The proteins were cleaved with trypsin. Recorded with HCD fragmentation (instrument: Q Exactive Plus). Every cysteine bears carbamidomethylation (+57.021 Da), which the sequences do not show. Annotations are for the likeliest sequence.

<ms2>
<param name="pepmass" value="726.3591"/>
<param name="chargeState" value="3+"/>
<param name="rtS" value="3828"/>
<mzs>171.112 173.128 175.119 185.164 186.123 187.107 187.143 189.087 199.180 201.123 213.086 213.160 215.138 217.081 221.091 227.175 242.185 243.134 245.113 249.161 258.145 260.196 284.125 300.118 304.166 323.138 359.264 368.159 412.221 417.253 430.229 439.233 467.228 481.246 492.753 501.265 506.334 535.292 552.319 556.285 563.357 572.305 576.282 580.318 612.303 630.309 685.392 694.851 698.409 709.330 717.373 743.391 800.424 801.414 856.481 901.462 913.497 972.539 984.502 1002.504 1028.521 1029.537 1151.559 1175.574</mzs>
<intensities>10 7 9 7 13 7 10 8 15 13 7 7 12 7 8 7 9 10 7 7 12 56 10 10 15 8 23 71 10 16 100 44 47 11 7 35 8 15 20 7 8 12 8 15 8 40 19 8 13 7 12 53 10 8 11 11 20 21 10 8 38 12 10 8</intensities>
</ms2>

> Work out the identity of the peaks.
m/z 430.229: y4
m/z 501.265: y5 +A
m/z 630.309: y6 +E
m/z 743.391: y7 +I
m/z 856.481: y8 +I
m/z 913.497: y9 +G
m/z 1028.521: y10 +N(deam)
m/z 1175.574: y11 +M(ox)
m/z 572.305: b6
m/z 685.392: b7 +I
m/z 800.424: b8 +D
m/z 901.462: b9 +T
m/z 1002.504: b10 +T
m/z 258.145: y2-H2O
m/z 412.221: y4-H2O
m/z 612.303: y6-H2O
m/z 984.502: b10-H2O
m/z 492.753: b10-H2O 2+
m/z 709.330: b14-NH3 2+
m/z 284.125: int. PGE

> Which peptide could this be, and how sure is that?
VGKGTEIDTTM(ox)N(deam)GIIEAPGEK
Certainty: almost certain

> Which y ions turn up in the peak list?
y4, y5, y6, y7, y8, y9, y10 and y11.

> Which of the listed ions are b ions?
b6, b7, b8, b9 and b10.

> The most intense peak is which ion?
Identity of m/z 430.229: y4 - the last 4 residues (PGEK), charge 1+.

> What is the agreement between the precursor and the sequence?
The mass error is -0.7 ppm, as the calculated m/z is 726.3596.